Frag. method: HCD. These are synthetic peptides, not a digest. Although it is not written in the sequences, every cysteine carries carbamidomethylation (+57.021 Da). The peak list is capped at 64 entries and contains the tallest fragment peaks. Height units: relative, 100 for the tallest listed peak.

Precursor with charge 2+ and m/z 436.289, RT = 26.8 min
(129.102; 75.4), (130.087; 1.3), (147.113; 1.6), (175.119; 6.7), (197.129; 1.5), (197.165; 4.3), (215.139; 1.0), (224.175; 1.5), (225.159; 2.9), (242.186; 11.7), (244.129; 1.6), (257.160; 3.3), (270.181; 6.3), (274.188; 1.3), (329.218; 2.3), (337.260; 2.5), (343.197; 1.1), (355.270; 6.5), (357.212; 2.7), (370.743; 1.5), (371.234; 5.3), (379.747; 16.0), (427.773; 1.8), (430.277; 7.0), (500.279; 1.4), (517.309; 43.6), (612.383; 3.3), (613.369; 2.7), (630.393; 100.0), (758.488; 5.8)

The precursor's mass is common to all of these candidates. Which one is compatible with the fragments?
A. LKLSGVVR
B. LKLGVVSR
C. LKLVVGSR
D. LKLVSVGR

A
A count of matched b and y ions gives 9 for A, 7 for B, 7 for C and 7 for D.

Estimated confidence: 99%
Ions assigned: y1 at 175.119 | b2-H2O at 224.175 | b2-NH3 at 225.159 | b2 at 242.186 | int(SGV) at 244.129 | y2-NH3 at 257.160 | y2 at 274.188 | int(KLS) at 329.218 | b3-H2O at 337.260 | int(SGVV) at 343.197 | b3 at 355.270 | int(LSGV) at 357.212 | y7-H2O++ at 370.743 | y7-NH3++ at 371.234 | y7++ at 379.747 | p-NH3++ at 427.773 | y4 at 430.277 | y5-NH3 at 500.279 | y5 at 517.309 | y6-H2O at 612.383 | y6-NH3 at 613.369 | y6 at 630.393 | y7 at 758.488